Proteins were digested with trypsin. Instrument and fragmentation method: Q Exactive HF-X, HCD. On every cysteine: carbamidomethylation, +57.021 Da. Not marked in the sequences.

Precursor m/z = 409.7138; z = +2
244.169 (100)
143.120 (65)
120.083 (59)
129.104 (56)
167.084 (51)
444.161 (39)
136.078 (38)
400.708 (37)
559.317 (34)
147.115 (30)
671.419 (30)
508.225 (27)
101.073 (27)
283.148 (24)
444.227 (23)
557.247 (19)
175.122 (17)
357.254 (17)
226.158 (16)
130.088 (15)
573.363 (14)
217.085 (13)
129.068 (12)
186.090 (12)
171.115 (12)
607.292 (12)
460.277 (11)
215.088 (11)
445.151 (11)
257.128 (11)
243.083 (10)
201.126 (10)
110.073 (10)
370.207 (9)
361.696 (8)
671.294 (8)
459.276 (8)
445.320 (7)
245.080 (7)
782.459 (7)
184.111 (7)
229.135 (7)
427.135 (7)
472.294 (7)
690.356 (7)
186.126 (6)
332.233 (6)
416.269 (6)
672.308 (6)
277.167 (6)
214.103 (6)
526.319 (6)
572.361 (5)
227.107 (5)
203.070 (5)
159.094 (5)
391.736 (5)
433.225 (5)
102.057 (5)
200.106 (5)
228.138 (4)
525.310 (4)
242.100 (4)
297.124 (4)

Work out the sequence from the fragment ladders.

A neutral mass of 817.413 Da follows from the precursor at m/z 409.7138 with charge 2+.

y ions read from the C-terminal end; the starting point is water plus a proton (19.018):
y1 147.115: +128.097 = K
y2 244.169: +97.054 = P
y3 357.254: +113.085 = L/I
y5 559.317: +202.063 = perhaps A + M, or D + S (order unknown)
y6 690.356: +131.039 = M
How far from the last y ion to MH+? 128.06 = Q

These steps get as far as QM<202.063>LPK, leaving the gaps open. I and L are not distinguished.

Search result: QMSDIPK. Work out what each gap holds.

The gap of 202.063 is SD, calculated 202.059.
Whole peptide: calculated 817.400 Da, measured 817.413.

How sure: 99%
Fragment assignments:
101.073 a(1)
129.104 y(1)-H2O
130.088 y(1)-NH3
147.115 y(1)
226.158 y(2)-H2O
242.100 b(2)-H2O
243.083 b(2)-NH3
244.169 y(2)
357.254 y(3)
400.708 prec-H2O++
444.161 b(4)-H2O
557.247 b(5)-H2O
559.317 y(5)
672.308 b(6)
690.356 y(6)
Likely interfering peptide: GLGAGAQPEIGKK (3+, m/z 409.24): b(2) 171.115, b(3) 228.138, y(3) 332.233, y(4) 445.320, y(6) 671.419